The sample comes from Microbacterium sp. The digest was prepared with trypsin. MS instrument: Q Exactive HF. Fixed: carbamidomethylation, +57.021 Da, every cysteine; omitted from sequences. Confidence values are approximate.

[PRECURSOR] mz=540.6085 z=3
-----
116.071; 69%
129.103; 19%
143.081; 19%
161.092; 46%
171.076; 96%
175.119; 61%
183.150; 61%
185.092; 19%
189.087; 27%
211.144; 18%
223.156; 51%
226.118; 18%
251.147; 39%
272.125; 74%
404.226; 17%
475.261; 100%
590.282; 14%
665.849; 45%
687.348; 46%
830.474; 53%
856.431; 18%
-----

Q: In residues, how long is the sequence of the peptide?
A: Residue count: 15.

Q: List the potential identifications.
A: STTPINRYPDATAGR
Estimated confidence: near certain

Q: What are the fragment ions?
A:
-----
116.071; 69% unassigned
129.103; 19% unassigned
143.081; 19% unassigned
161.092; 46% a2
171.076; 96% b2-H2O
175.119; 61% y1
183.150; 61% internal-PI-CO
185.092; 19% unassigned
189.087; 27% b2
211.144; 18% internal-PI
223.156; 51% unassigned
226.118; 18% unassigned
251.147; 39% unassigned
272.125; 74% b3-H2O
404.226; 17% y4
475.261; 100% y5
590.282; 14% unassigned
665.849; 45% y12²⁺
687.348; 46% y7
830.474; 53% unassigned
856.431; 18% unassigned
-----

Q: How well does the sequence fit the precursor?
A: Theoretical m/z 540.6094; mass error -1.6 ppm.

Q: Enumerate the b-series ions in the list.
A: b2.